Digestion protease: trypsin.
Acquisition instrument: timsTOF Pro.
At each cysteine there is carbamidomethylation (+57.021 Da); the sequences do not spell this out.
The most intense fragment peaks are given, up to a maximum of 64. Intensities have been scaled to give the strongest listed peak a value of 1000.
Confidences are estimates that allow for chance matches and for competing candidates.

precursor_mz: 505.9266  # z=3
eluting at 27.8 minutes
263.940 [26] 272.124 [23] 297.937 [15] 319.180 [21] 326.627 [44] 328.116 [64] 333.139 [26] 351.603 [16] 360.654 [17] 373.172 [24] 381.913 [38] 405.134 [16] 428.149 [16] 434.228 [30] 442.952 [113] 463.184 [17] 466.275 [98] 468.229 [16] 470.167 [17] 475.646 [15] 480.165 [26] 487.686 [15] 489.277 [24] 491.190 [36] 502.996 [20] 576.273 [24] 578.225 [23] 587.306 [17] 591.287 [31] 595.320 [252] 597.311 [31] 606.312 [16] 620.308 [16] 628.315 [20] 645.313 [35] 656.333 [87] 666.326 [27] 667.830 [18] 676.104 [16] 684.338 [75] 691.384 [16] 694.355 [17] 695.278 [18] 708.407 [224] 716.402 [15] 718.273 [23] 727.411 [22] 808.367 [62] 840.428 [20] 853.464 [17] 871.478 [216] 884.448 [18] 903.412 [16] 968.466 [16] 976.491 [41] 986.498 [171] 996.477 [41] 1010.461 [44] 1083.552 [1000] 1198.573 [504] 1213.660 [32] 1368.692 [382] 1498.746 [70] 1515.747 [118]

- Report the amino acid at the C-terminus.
  R, arginine.

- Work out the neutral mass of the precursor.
  1514.758 Da, which is the difference m/z − 1.00728 multiplied by 3.

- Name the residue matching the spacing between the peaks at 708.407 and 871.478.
  Observed 163.071, residue mass 163.063, matched to tyrosine (Y).

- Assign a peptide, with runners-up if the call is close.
  1. FGLDPDYIEYKR (prob. 99%)

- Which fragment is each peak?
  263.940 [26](?) 272.124 [23](?) 297.937 [15](?) 319.180 [21](?) 326.627 [44](?) 328.116 [64](int. DPD) 333.139 [26](?) 351.603 [16](?) 360.654 [17](?) 373.172 [24](?) 381.913 [38](?) 405.134 [16](?) 428.149 [16](?) 434.228 [30](?) 442.952 [113](?) 463.184 [17](?) 466.275 [98](y3) 468.229 [16](?) 470.167 [17](?) 475.646 [15](?) 480.165 [26](?) 487.686 [15](?) 489.277 [24](?) 491.190 [36](?) 502.996 [20](?) 576.273 [24](?) 578.225 [23](?) 587.306 [17](?) 591.287 [31](y9-17^2+) 595.320 [252](y4) 597.311 [31](?) 606.312 [16](?) 620.308 [16](?) 628.315 [20](?) 645.313 [35](?) 656.333 [87](y10^2+) 666.326 [27](?) 667.830 [18](?) 676.104 [16](?) 684.338 [75](?) 691.384 [16](y5-17) 694.355 [17](?) 695.278 [18](?) 708.407 [224](y5) 716.402 [15](?) 718.273 [23](?) 727.411 [22](?) 808.367 [62](b7) 840.428 [20](?) 853.464 [17](y6-18) 871.478 [216](y6) 884.448 [18](?) 903.412 [16](b8-18) 968.466 [16](y7-18) 976.491 [41](?) 986.498 [171](y7) 996.477 [41](?) 1010.461 [44](?) 1083.552 [1000](y8) 1198.573 [504](y9) 1213.660 [32](?) 1368.692 [382](y11) 1498.746 [70](?) 1515.747 [118](prec)

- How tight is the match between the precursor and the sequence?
  The calculated value is m/z 505.9208, and the resulting error is +11.5 ppm.